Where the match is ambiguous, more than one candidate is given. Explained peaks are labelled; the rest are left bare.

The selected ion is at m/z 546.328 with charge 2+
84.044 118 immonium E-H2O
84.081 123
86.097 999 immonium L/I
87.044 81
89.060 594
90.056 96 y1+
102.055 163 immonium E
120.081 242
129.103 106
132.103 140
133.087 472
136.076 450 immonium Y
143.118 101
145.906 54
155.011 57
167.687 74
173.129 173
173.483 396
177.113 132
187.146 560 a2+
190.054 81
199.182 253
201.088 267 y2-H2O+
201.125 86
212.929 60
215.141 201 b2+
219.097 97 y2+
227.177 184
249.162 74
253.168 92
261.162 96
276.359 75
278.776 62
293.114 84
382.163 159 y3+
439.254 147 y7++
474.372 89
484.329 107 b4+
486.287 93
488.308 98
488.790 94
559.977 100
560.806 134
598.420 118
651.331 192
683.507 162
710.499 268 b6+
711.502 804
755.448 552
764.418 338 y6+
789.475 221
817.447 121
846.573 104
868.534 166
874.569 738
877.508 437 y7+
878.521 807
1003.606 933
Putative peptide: TLLRLLYEA (0.99)
Matched intensity: 32%
Cleavages seen: 6 of 8
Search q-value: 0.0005
Protein match: Eukaryotic translation initiation factor 3 subunit M (EIF3M, Q7L2H7)
Location: 163-171
Organism: Homo sapiens
Neutral mass: 1090.641 Da
Residues whose order the peaks leave open: T1-L2

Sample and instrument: Organism: Homo sapiens. Conditions of this sample: run type: fraction series; strain: SK-N-MC expressing HLA-A*02:01; material: cells; health: Ewing sarcoma; treatment: untreated; extract: HLA class I peptides (bb7.2 immunoprecipitation); fraction: 9. The spectra come from peptides that were not subjected to protease digestion. The data come from Orbitrap Fusion.